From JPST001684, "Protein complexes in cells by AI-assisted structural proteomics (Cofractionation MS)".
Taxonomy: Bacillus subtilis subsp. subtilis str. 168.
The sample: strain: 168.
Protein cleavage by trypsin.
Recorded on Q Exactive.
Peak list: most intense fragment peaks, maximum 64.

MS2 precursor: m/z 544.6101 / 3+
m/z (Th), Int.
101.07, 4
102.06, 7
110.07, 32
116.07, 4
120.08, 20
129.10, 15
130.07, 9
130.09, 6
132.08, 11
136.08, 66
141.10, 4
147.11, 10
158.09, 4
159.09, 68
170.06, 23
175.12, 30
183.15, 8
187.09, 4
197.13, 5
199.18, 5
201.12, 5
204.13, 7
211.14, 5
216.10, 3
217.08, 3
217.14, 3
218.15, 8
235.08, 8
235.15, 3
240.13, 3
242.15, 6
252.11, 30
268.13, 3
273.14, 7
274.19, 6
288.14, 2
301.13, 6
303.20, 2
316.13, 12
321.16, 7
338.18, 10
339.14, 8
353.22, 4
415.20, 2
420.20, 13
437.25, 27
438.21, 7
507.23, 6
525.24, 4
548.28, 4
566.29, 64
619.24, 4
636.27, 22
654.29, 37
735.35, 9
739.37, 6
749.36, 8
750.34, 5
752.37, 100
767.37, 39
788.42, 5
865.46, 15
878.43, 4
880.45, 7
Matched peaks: y1 +R (175.12), y2 +Y (338.18), y3 +V (437.25), y4 +E (566.29), y5 +W (752.37), y6 +I (865.46), b2 +NH (252.11), b3 +S (339.14), b4 +V (438.21), b5 +S (525.24), b6 +E (654.29), b7 +L (767.37), b8 +I (880.45), y1-NH3 (158.09), y2-NH3 (321.16), y4-H2O (548.28), y5-NH3 (735.35), b2-NH3 (235.08), b4-H2O (420.20), b5-H2O (507.23), b6-H2O (636.27), b7-H2O (749.36), b7-NH3 (750.34), a7 (739.37), int(SE) (217.08), int(WE-CO) (288.14), int(WE) (316.13), int(WEV) (415.20), imm E (102.06), imm H (110.07), imm Y (136.08), imm W (159.09)
Leading candidate: NHSVSELIWEVYR 99%
Precursor error: -1.2 ppm; Matched intensity: 76%; Bonds covered: 11 of 12; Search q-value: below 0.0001; From protein: ATP-dependent helicase/nuclease subunit A (addA, P23478); Protein positions: 707-719; Taxon: Bacillus subtilis